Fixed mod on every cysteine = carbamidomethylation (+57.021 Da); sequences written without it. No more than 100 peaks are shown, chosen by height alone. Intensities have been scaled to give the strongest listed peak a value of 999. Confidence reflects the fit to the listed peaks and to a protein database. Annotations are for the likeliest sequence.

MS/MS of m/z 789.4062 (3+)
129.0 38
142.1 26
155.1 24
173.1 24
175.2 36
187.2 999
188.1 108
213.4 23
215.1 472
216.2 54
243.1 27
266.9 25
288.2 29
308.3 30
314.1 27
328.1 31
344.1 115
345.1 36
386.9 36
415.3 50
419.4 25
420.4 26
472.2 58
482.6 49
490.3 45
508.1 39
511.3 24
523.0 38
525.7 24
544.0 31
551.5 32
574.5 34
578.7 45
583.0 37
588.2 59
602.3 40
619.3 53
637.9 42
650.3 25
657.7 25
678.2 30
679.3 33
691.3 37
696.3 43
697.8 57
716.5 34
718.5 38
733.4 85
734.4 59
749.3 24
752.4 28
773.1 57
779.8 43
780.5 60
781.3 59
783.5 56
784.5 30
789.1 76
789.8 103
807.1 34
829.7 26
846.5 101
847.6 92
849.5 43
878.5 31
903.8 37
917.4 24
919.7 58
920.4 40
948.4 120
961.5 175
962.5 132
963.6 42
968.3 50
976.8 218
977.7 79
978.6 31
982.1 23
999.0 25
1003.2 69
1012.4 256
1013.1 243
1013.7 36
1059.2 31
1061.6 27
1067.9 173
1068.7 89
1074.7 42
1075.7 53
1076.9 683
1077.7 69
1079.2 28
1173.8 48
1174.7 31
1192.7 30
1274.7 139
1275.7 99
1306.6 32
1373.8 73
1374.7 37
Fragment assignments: y1 (175.2) | a2 (187.2) | b2 (215.1) | y2 (288.2) | b3 (344.1) | b4 (415.3) | y3 (419.4) | y4 (490.3) | b6-H2O (511.3) | y5-NH3 (602.3) | y5 (619.3) | y6 (733.4) | y7 (846.5) | y16^2 (919.7) | y17^2 (948.4) | y8 (961.5) | y8 iso1 (962.5) | y18^2 (976.8) | y19^2 (1012.4) | y20-H2O^2 or y20-NH3^2 (1067.9) | y9 (1074.7) | y20^2 (1076.9) | y10 (1173.8) | y10 iso1 (1174.7) | y11 (1274.7) | y11 iso1 (1275.7) | y12 (1373.8) | y12 iso1 (1374.7)
Shortlist:
#1 TLEAGGPETHVTVLDINEAMLR: near certain
Modifications: none
Molecular formula: C101H168N28O35S
Calculated monoisotopic mass: 2365.1948 Da
Precursor mass error: +0.8 ppm
Share of listed intensity explained: 57%
Bonds covered: 17 of 21
Protein: Ubiquinone/menaquinone biosynthesis C-methyltransferase UbiE (ubiE, A0AAX3WED8)
Position in protein: 89-110
Organism: Methylorubrum extorquens
Measured neutral mass: 2365.197 Da

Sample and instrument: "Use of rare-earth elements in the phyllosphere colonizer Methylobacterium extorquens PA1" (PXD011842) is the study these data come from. Source species: Methylorubrum extorquens PA1. Sample conditions: strain: PA1; material: bacterial cells; setting: in planta (Arabidopsis thaliana phyllosphere). Enzyme: trypsin. Fragmentation by HCD; spectra measured on Orbitrap Fusion. Expect fragment mass errors of up to 0.5 m/z.